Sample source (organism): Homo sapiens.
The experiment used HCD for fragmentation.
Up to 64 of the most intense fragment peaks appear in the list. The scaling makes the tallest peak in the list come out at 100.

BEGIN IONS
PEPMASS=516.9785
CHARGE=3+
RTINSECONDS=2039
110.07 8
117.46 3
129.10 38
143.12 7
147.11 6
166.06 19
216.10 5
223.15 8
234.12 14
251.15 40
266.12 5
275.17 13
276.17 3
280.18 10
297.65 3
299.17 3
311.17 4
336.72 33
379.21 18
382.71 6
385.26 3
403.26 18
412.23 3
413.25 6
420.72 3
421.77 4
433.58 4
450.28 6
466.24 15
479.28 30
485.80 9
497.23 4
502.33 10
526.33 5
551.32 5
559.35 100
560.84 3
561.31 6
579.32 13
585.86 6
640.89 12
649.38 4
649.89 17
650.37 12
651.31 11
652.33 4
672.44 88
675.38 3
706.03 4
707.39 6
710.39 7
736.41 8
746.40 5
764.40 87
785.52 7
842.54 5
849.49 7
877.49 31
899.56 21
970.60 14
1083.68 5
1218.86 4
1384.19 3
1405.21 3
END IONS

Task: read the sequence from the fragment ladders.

Precursor m/z 516.9785 at 3+ works out to 1547.914 Da neutral mass.

y series, read from the C-terminus, beginning at water plus a proton (19.018):
y1 147.11: +128.09 = K
y(n) 275.17: +128.06 = a gap, perhaps Q, or A + G
y(n) 403.26: +128.09 = K
y(n) 502.33: +99.07 = V
y(n) 559.35: +57.02 = G
y(n) 672.44: +113.09 = L/I
y(n) 785.52: +113.08 = L/I
y(n) 842.54: +57.02 = G
y(n) 899.56: +57.02 = G
y(n) 970.60: +71.04 = A
y(n) 1083.68: +113.08 = L/I
The last y ion falls 465.24 short of MH+, which corresponds to a gap, left open

b ladder as read from the N-terminus, with a proton (1.007) as the base:
b2 251.15: +250.14 = a gap, perhaps H + L/I
b3 379.21: +128.06 = Q
b4 466.24: +87.03 = S
b5 579.32: +113.08 = L/I
b(n) 707.39: +128.07 = a gap, perhaps Q, or A + G
b(n) 764.40: +57.01 = G
b(n) 877.49: +113.09 = L/I

Sequence with mass gaps: <250.14>QSLAGGLLGVK<128.06>K. L is written for L/I.

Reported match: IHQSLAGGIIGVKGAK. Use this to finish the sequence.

250.14: IH, 250.143 by calculation
128.06: GA, 128.059 by calculation
Whole peptide: calculated 1547.915 Da, measured 1547.914.

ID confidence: confident
Explained peaks: 110.07 imm(H), 129.10 y_1-H2O, 147.11 y_1, 216.10 internal-QS, 223.15 a_2, 251.15 b_2, 266.12 internal-HQ, 275.17 y_3, 280.18 y_6++, 299.17 internal-LAGG, 336.72 y_7++, 379.21 b_3, 382.71 b_8++, 385.26 y_4-H2O, 403.26 y_4, 421.77 y_9++, 450.28 y_10++, 466.24 b_4, 479.28 y_15+++, 485.80 y_11++, 502.33 y_5, 551.32 a_5, 559.35 y_6, 561.31 b_5-H2O, 579.32 b_5, 585.86 y_13++, 640.89 y_14-H2O++, 649.89 y_14++, 672.44 y_7, 707.39 b_7, 736.41 a_8, 764.40 b_8, 785.52 y_8, 842.54 y_9, 849.49 a_9, 877.49 b_9, 899.56 y_10, 970.60 y_11, 1083.68 y_12